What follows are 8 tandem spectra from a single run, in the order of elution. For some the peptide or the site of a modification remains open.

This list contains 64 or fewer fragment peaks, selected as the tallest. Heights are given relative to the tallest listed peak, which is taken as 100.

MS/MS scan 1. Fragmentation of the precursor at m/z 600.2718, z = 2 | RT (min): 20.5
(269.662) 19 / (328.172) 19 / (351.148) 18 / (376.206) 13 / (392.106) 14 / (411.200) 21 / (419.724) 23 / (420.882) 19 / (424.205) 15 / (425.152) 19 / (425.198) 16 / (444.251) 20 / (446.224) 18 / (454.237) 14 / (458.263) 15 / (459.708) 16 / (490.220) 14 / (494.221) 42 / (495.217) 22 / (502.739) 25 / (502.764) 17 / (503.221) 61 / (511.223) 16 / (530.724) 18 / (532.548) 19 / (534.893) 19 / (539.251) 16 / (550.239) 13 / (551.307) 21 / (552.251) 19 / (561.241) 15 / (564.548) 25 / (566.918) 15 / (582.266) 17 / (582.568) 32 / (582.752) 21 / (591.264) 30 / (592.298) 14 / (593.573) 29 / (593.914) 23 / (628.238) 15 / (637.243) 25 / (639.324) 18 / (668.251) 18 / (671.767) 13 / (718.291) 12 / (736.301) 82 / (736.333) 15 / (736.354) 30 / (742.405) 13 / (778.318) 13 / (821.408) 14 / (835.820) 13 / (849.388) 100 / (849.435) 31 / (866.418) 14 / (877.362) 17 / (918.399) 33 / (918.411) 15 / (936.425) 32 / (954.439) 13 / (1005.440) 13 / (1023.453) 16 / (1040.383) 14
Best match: TRS(ph)PDVISSAS
Conf.: 0.95
Not ruled out: nothing close
Mods: phosphorylation on S3
Calculated monoisotopic mass: 1198.5231 Da
Backbone bonds with an ion: 6 of 10
Protein's organism: Homo sapiens
Peptide ends: one end was not made by the enzyme
Fragment assignments:
(269.662) 19 ? / (328.172) 19 ? / (351.148) 18 y4 / (376.206) 13 b7-H3PO4 2+ / (392.106) 14 ? / (411.200) 21 ? / (419.724) 23 b8-H3PO4 2+ / (420.882) 19 ? / (424.205) 15 ? / (425.152) 19 b3 / (425.198) 16 b7 2+ / (444.251) 20 ? / (446.224) 18 y5-H2O / (454.237) 14 ? / (458.263) 15 ? / (459.708) 16 b8-H2O 2+ / (490.220) 14 ? / (494.221) 42 ? / (495.217) 22 ? / (502.739) 25 ? / (502.764) 17 ? / (503.221) 61 b9-H2O 2+ / (511.223) 16 ? / (530.724) 18 ? / (532.548) 19 ? / (534.893) 19 ? / (539.251) 16 b5-H3PO4 / (550.239) 13 ? / (551.307) 21 ? / (552.251) 19 ? / (561.241) 15 ? / (564.548) 25 ? / (566.918) 15 ? / (582.266) 17 ? / (582.568) 32 ? / (582.752) 21 ? / (591.264) 30 precursor-H2O 2+ / (592.298) 14 ? / (593.573) 29 ? / (593.914) 23 ? / (628.238) 15 ? / (637.243) 25 b5 / (639.324) 18 ? / (668.251) 18 ? / (671.767) 13 ? / (718.291) 12 b6-H2O / (736.301) 82 b6 / (736.333) 15 ? / (736.354) 30 ? / (742.405) 13 ? / (778.318) 13 ? / (821.408) 14 ? / (835.820) 13 ? / (849.388) 100 b7 / (849.435) 31 ? / (866.418) 14 ? / (877.362) 17 ? / (918.399) 33 ? / (918.411) 15 b8-H2O / (936.425) 32 b8 / (954.439) 13 ? / (1005.440) 13 b9-H2O / (1023.453) 16 b9 / (1040.383) 14 ?

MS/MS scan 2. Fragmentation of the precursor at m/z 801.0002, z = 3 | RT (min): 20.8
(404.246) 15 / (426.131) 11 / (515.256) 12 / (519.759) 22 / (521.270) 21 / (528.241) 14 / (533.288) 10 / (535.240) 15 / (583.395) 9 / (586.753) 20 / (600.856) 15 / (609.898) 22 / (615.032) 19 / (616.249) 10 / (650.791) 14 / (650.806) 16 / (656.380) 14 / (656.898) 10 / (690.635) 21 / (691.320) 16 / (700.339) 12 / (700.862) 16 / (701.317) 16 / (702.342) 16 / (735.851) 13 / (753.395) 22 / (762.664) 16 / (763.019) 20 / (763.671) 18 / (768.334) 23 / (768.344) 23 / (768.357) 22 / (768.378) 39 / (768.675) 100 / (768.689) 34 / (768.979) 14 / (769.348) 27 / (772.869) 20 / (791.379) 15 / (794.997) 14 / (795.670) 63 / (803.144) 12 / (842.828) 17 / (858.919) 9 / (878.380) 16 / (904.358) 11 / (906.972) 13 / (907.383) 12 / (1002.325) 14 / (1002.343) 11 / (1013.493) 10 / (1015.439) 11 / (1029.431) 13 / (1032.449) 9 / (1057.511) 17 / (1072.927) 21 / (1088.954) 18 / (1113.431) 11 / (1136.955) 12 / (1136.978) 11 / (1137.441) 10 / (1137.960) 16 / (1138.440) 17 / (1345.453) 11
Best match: KESEDKPEIEDVGS(ph)DEEEEK
Conf.: 0.45
Not ruled out: another sequence or form (confidence 0.55)
Fragment assignments:
(404.246) 15 ? / (426.131) 11 ? / (515.256) 12 ? / (519.759) 22 b9-H2O 2+ / (521.270) 21 ? / (528.241) 14 ? / (533.288) 10 ? / (535.240) 15 ? / (583.395) 9 ? / (586.753) 20 ? / (600.856) 15 ? / (609.898) 22 ? / (615.032) 19 ? / (616.249) 10 ? / (650.791) 14 ? / (650.806) 16 b11 2+ / (656.380) 14 ? / (656.898) 10 ? / (690.635) 21 ? / (691.320) 16 b12-H2O 2+ / (700.339) 12 b12 2+ / (700.862) 16 ? / (701.317) 16 ? / (702.342) 16 ? / (735.851) 13 ? / (753.395) 22 ? / (762.664) 16 ? / (763.019) 20 ? / (763.671) 18 ? / (768.334) 23 ? / (768.344) 23 precursor-H3PO4 3+ / (768.357) 22 ? / (768.378) 39 ? / (768.675) 100 ? / (768.689) 34 ? / (768.979) 14 ? / (769.348) 27 ? / (772.869) 20 ? / (791.379) 15 ? / (794.997) 14 precursor-H2O 3+ / (795.670) 63 ? / (803.144) 12 ? / (842.828) 17 y14 2+ / (858.919) 9 ? / (878.380) 16 ? / (904.358) 11 y8-H3PO4 / (906.972) 13 ? / (907.383) 12 ? / (1002.325) 14 y8 / (1002.343) 11 ? / (1013.493) 10 ? / (1015.439) 11 ? / (1029.431) 13 ? / (1032.449) 9 ? / (1057.511) 17 ? / (1072.927) 21 ? / (1088.954) 18 ? / (1113.431) 11 ? / (1136.955) 12 y19 2+ / (1136.978) 11 ? / (1137.441) 10 ? / (1137.960) 16 ? / (1138.440) 17 ? / (1345.453) 11 y11

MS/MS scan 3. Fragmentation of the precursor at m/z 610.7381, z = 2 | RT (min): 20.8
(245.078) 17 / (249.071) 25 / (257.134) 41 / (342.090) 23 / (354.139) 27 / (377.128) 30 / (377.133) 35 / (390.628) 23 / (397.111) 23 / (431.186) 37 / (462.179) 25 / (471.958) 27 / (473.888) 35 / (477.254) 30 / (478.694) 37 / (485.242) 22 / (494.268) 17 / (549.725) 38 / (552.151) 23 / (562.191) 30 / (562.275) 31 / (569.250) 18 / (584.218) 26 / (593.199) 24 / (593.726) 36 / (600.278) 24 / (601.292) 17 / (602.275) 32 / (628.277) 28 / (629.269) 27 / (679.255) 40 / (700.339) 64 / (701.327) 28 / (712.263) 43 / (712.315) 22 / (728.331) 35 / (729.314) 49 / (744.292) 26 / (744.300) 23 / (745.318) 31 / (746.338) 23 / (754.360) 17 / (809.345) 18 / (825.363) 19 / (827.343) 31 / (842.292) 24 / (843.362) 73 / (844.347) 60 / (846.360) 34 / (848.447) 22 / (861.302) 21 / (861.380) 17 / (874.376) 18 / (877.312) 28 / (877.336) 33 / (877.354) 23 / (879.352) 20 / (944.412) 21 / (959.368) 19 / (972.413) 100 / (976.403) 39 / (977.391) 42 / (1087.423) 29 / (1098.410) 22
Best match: DEVFHTDQDD
Conf.: 0.99
Not ruled out: nothing close
Mods: none
Calculated monoisotopic mass: 1219.4629 Da
Backbone bonds with an ion: 7 of 9
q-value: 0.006
Protein's organism: Homo sapiens
Peptide ends: one end was not made by the enzyme
Fragment assignments:
(245.078) 17 b2 / (249.071) 25 y2 / (257.134) 41 ? / (342.090) 23 ? / (354.139) 27 int. HTD / (377.128) 30 y3 / (377.133) 35 ? / (390.628) 23 ? / (397.111) 23 ? / (431.186) 37 ? / (462.179) 25 ? / (471.958) 27 ? / (473.888) 35 ? / (477.254) 30 ? / (478.694) 37 ? / (485.242) 22 ? / (494.268) 17 ? / (549.725) 38 ? / (552.151) 23 ? / (562.191) 30 ? / (562.275) 31 ? / (569.250) 18 ? / (584.218) 26 ? / (593.199) 24 y5 / (593.726) 36 ? / (600.278) 24 a5 / (601.292) 17 ? / (602.275) 32 ? / (628.277) 28 b5 / (629.269) 27 ? / (679.255) 40 ? / (700.339) 64 ? / (701.327) 28 a6 / (712.263) 43 y6-H2O / (712.315) 22 ? / (728.331) 35 ? / (729.314) 49 b6 / (744.292) 26 ? / (744.300) 23 ? / (745.318) 31 ? / (746.338) 23 ? / (754.360) 17 ? / (809.345) 18 ? / (825.363) 19 ? / (827.343) 31 ? / (842.292) 24 ? / (843.362) 73 ? / (844.347) 60 b7 / (846.360) 34 ? / (848.447) 22 ? / (861.302) 21 ? / (861.380) 17 ? / (874.376) 18 ? / (877.312) 28 ? / (877.336) 33 y7 / (877.354) 23 ? / (879.352) 20 ? / (944.412) 21 a8 / (959.368) 19 y8-NH3 / (972.413) 100 b8 / (976.403) 39 y8 / (977.391) 42 ? / (1087.423) 29 b9 / (1098.410) 22 ?

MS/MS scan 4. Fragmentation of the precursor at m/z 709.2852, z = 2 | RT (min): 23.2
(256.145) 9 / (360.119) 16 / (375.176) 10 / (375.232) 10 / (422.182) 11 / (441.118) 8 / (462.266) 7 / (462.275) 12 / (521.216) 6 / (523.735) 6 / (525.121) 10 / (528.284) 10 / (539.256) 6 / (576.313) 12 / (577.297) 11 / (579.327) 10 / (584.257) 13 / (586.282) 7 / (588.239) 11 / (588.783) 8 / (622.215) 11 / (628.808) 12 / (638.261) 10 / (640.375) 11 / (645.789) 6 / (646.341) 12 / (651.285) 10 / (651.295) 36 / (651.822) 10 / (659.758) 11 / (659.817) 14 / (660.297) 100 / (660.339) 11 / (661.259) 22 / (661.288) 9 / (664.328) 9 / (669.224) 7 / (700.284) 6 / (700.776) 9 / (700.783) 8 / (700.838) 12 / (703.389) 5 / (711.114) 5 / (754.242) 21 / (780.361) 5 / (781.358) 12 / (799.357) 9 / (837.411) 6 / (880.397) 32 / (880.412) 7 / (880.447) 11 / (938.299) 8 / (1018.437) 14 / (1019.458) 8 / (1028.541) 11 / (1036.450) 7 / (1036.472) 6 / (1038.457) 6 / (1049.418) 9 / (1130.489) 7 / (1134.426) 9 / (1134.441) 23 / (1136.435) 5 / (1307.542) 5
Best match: PWSS(ph)TDSDSSLR
Conf.: 0.55
Not ruled out: PWS(ph)STDSDSSLR (confidence 0.45)
The doubt is over which residue is modified.
Protein's organism: Homo sapiens
Fragment assignments (first sequence):
(256.145) 9 a2 / (360.119) 16 ? / (375.176) 10 ? / (375.232) 10 y3 / (422.182) 11 ? / (441.118) 8 int. WSS(ph) / (462.266) 7 y4 / (462.275) 12 ? / (521.216) 6 ? / (523.735) 6 ? / (525.121) 10 ? / (528.284) 10 ? / (539.256) 6 ? / (576.313) 12 ? / (577.297) 11 y5 / (579.327) 10 ? / (584.257) 13 ? / (586.282) 7 ? / (588.239) 11 ? / (588.783) 8 ? / (622.215) 11 ? / (628.808) 12 ? / (638.261) 10 ? / (640.375) 11 ? / (645.789) 6 ? / (646.341) 12 ? / (651.285) 10 ? / (651.295) 36 ? / (651.822) 10 ? / (659.758) 11 ? / (659.817) 14 ? / (660.297) 100 precursor-H3PO4 2+ / (660.339) 11 ? / (661.259) 22 ? / (661.288) 9 ? / (664.328) 9 y6 / (669.224) 7 ? / (700.284) 6 precursor-H2O 2+ / (700.776) 9 precursor-NH3 2+ / (700.783) 8 precursor-H2O 2+ isotope / (700.838) 12 ? / (703.389) 5 ? / (711.114) 5 ? / (754.242) 21 b6 / (780.361) 5 ? / (781.358) 12 ? / (799.357) 9 ? / (837.411) 6 ? / (880.397) 32 y8 / (880.412) 7 ? / (880.447) 11 ? / (938.299) 8 b8-H2O / (1018.437) 14 ? / (1019.458) 8 ? / (1028.541) 11 ? / (1036.450) 7 y10-H3PO4 / (1036.472) 6 ? / (1038.457) 6 ? / (1049.418) 9 ? / (1130.489) 7 ? / (1134.426) 9 y10 / (1134.441) 23 ? / (1136.435) 5 ? / (1307.542) 5 ?

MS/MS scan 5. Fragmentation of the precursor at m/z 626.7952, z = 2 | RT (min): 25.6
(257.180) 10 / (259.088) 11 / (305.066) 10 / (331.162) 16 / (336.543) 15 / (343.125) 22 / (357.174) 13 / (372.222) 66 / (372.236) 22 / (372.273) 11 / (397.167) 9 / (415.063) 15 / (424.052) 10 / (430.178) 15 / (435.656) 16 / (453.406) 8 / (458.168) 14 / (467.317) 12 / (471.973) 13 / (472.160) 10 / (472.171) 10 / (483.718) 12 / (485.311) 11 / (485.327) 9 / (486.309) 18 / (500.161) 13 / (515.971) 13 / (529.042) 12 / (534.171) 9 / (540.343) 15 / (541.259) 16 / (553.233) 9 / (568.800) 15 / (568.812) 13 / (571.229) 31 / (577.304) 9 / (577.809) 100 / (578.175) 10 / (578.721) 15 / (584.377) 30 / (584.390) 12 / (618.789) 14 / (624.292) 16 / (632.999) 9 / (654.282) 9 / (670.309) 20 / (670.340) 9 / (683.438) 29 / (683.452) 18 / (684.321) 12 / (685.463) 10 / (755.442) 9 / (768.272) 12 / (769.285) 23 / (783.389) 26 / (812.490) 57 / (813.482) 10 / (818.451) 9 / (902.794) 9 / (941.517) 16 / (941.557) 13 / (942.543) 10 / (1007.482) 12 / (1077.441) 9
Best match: S(ph)SGEEVVIPQK
Conf.: 0.60
Not ruled out: SS(ph)GEEVVIPQK (confidence 0.40)
The doubt is over which residue is modified.
Protein's organism: Homo sapiens
Fragment assignments (first sequence):
(257.180) 10 ? / (259.088) 11 ? / (305.066) 10 ? / (331.162) 16 ? / (336.543) 15 ? / (343.125) 22 b4-H3PO4 / (357.174) 13 ? / (372.222) 66 y3 / (372.236) 22 ? / (372.273) 11 ? / (397.167) 9 ? / (415.063) 15 ? / (424.052) 10 ? / (430.178) 15 ? / (435.656) 16 ? / (453.406) 8 ? / (458.168) 14 ? / (467.317) 12 ? / (471.973) 13 ? / (472.160) 10 ? / (472.171) 10 b5-H3PO4 / (483.718) 12 ? / (485.311) 11 y4 / (485.327) 9 ? / (486.309) 18 ? / (500.161) 13 ? / (515.971) 13 ? / (529.042) 12 ? / (534.171) 9 ? / (540.343) 15 ? / (541.259) 16 ? / (553.233) 9 ? / (568.800) 15 ? / (568.812) 13 ? / (571.229) 31 b6-H3PO4 / (577.304) 9 ? / (577.809) 100 precursor-H3PO4 2+ / (578.175) 10 ? / (578.721) 15 ? / (584.377) 30 y5 / (584.390) 12 ? / (618.789) 14 ? / (624.292) 16 ? / (632.999) 9 ? / (654.282) 9 ? / (670.309) 20 b7-H3PO4 / (670.340) 9 ? / (683.438) 29 y6 / (683.452) 18 ? / (684.321) 12 ? / (685.463) 10 ? / (755.442) 9 ? / (768.272) 12 b7 / (769.285) 23 ? / (783.389) 26 b8-H3PO4 / (812.490) 57 y7 / (813.482) 10 ? / (818.451) 9 ? / (902.794) 9 ? / (941.517) 16 y8 / (941.557) 13 ? / (942.543) 10 ? / (1007.482) 12 ? / (1077.441) 9 ?

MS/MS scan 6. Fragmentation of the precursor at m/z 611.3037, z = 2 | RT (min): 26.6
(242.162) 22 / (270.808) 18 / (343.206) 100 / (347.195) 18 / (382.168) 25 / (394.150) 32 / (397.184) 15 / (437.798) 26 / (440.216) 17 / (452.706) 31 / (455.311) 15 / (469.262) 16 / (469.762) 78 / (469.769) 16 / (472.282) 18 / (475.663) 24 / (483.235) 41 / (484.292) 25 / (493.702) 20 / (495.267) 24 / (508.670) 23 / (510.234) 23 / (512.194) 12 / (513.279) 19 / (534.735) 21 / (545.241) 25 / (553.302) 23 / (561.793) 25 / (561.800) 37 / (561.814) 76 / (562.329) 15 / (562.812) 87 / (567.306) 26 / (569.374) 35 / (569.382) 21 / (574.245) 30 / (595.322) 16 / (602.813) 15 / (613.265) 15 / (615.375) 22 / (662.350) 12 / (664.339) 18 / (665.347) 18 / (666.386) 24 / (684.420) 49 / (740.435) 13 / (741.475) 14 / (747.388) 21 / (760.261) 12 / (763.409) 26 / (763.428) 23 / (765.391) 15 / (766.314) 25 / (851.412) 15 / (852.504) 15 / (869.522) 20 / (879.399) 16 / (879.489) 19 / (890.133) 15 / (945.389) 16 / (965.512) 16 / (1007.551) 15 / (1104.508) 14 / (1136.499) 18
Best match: VSS(ph)QGNLIPAR
Conf.: 0.70
Not ruled out: VS(ph)SQGNLIPAR (confidence 0.25)
The doubt is over which residue is modified.
Protein's organism: Homo sapiens
Fragment assignments (first sequence):
(242.162) 22 ? / (270.808) 18 ? / (343.206) 100 y3 / (347.195) 18 ? / (382.168) 25 ? / (394.150) 32 ? / (397.184) 15 ? / (437.798) 26 ? / (440.216) 17 ? / (452.706) 31 ? / (455.311) 15 ? / (469.262) 16 y9-H3PO4 2+ / (469.762) 78 ? / (469.769) 16 ? / (472.282) 18 ? / (475.663) 24 ? / (483.235) 41 ? / (484.292) 25 ? / (493.702) 20 ? / (495.267) 24 ? / (508.670) 23 ? / (510.234) 23 ? / (512.194) 12 ? / (513.279) 19 ? / (534.735) 21 ? / (545.241) 25 ? / (553.302) 23 ? / (561.793) 25 ? / (561.800) 37 ? / (561.814) 76 ? / (562.329) 15 ? / (562.812) 87 ? / (567.306) 26 ? / (569.374) 35 y5 / (569.382) 21 ? / (574.245) 30 ? / (595.322) 16 ? / (602.813) 15 ? / (613.265) 15 ? / (615.375) 22 ? / (662.350) 12 ? / (664.339) 18 ? / (665.347) 18 ? / (666.386) 24 y6-NH3 / (684.420) 49 ? / (740.435) 13 y7 / (741.475) 14 ? / (747.388) 21 ? / (760.261) 12 ? / (763.409) 26 ? / (763.428) 23 ? / (765.391) 15 ? / (766.314) 25 b7 / (851.412) 15 ? / (852.504) 15 ? / (869.522) 20 ? / (879.399) 16 b8 / (879.489) 19 ? / (890.133) 15 ? / (945.389) 16 ? / (965.512) 16 ? / (1007.551) 15 ? / (1104.508) 14 y10-H2O / (1136.499) 18 ?

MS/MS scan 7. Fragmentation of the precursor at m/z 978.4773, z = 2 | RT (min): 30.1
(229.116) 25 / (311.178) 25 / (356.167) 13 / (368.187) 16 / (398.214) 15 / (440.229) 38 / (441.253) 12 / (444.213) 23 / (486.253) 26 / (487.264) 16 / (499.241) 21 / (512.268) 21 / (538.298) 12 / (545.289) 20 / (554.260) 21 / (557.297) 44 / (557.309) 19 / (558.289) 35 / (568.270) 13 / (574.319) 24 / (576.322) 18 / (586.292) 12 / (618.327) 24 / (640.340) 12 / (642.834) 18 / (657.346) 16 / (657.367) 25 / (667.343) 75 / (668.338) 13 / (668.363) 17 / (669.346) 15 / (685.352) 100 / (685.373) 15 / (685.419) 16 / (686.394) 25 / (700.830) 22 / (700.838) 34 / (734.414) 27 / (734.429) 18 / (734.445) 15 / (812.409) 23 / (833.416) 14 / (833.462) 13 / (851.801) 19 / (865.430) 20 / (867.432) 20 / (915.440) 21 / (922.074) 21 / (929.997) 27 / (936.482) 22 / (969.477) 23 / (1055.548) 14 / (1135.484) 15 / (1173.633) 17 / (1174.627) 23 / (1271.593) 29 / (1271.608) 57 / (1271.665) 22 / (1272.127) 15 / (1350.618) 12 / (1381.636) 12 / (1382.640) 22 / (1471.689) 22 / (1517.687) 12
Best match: IDSVAAQPTATS(ph)PVVYTR
Conf.: 0.80
Not ruled out: IDSVAAQPTAT(ph)SPVVYTR (confidence 0.05); another sequence or form (confidence 0.15)
The doubt is over which residue is modified.
Protein's organism: Homo sapiens
Fragment assignments (first sequence):
(229.116) 25 b2 / (311.178) 25 ? / (356.167) 13 ? / (368.187) 16 ? / (398.214) 15 ? / (440.229) 38 ? / (441.253) 12 ? / (444.213) 23 ? / (486.253) 26 b5 / (487.264) 16 ? / (499.241) 21 ? / (512.268) 21 ? / (538.298) 12 y4 / (545.289) 20 ? / (554.260) 21 ? / (557.297) 44 b6 / (557.309) 19 ? / (558.289) 35 ? / (568.270) 13 ? / (574.319) 24 ? / (576.322) 18 ? / (586.292) 12 ? / (618.327) 24 ? / (640.340) 12 ? / (642.834) 18 ? / (657.346) 16 ? / (657.367) 25 ? / (667.343) 75 b7-H2O / (668.338) 13 b7-NH3 / (668.363) 17 ? / (669.346) 15 ? / (685.352) 100 b7 / (685.373) 15 ? / (685.419) 16 ? / (686.394) 25 ? / (700.830) 22 ? / (700.838) 34 ? / (734.414) 27 y6 / (734.429) 18 ? / (734.445) 15 ? / (812.409) 23 ? / (833.416) 14 ? / (833.462) 13 ? / (851.801) 19 ? / (865.430) 20 b9-H2O / (867.432) 20 ? / (915.440) 21 ? / (922.074) 21 ? / (929.997) 27 ? / (936.482) 22 b10-H2O / (969.477) 23 precursor-H2O 2+ / (1055.548) 14 b11 / (1135.484) 15 ? / (1173.633) 17 y11-H3PO4 / (1174.627) 23 y11-H3PO4 isotope / (1271.593) 29 ? / (1271.608) 57 y11 / (1271.665) 22 ? / (1272.127) 15 ? / (1350.618) 12 ? / (1381.636) 12 y12-H2O / (1382.640) 22 y12-NH3 / (1471.689) 22 ? / (1517.687) 12 ?

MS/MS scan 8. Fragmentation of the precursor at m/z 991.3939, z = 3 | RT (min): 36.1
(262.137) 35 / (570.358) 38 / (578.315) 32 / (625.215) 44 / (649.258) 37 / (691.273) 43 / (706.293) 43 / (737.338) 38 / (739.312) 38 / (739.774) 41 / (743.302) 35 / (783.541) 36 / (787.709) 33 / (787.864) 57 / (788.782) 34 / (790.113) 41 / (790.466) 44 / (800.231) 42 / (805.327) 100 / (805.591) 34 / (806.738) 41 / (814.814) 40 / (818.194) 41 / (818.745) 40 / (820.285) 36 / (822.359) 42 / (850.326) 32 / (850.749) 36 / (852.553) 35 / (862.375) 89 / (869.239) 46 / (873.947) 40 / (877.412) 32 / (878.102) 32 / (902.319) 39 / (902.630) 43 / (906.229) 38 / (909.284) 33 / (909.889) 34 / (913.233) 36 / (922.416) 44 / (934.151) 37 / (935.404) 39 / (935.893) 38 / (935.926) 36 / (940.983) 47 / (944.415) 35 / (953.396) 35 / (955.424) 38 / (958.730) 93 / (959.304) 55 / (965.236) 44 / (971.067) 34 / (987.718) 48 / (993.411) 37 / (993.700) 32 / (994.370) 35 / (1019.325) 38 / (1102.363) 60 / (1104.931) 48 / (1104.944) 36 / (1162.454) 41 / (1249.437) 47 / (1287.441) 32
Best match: AEEDM(ox)DEAIEKGEAEQSEEEADEEDK selected as M+1
Conf.: 0.45
Not ruled out: another sequence or form (confidence 0.55)
Fragment assignments:
(262.137) 35 y2 / (570.358) 38 ? / (578.315) 32 ? / (625.215) 44 ? / (649.258) 37 ? / (691.273) 43 ? / (706.293) 43 y6 / (737.338) 38 ? / (739.312) 38 ? / (739.774) 41 ? / (743.302) 35 ? / (783.541) 36 ? / (787.709) 33 ? / (787.864) 57 ? / (788.782) 34 ? / (790.113) 41 ? / (790.466) 44 ? / (800.231) 42 ? / (805.327) 100 ? / (805.591) 34 ? / (806.738) 41 ? / (814.814) 40 ? / (818.194) 41 ? / (818.745) 40 ? / (820.285) 36 ? / (822.359) 42 ? / (850.326) 32 ? / (850.749) 36 ? / (852.553) 35 ? / (862.375) 89 ? / (869.239) 46 ? / (873.947) 40 ? / (877.412) 32 ? / (878.102) 32 ? / (902.319) 39 ? / (902.630) 43 ? / (906.229) 38 ? / (909.284) 33 ? / (909.889) 34 ? / (913.233) 36 ? / (922.416) 44 ? / (934.151) 37 ? / (935.404) 39 ? / (935.893) 38 ? / (935.926) 36 ? / (940.983) 47 ? / (944.415) 35 ? / (953.396) 35 ? / (955.424) 38 ? / (958.730) 93 ? / (959.304) 55 ? / (965.236) 44 ? / (971.067) 34 ? / (987.718) 48 ? / (993.411) 37 ? / (993.700) 32 ? / (994.370) 35 ? / (1019.325) 38 ? / (1102.363) 60 ? / (1104.931) 48 ? / (1104.944) 36 ? / (1162.454) 41 y10-H2O / (1249.437) 47 ? / (1287.441) 32 ?

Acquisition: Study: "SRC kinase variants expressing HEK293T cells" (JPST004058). The sample was taken from Homo sapiens. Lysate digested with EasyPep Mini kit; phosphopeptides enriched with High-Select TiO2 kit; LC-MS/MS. Sample details: strain: HEK293T; material: cell lysate; extract: TiO2 phosphopeptide enrichment; genotype: GFP only (control). Enzyme: trypsin.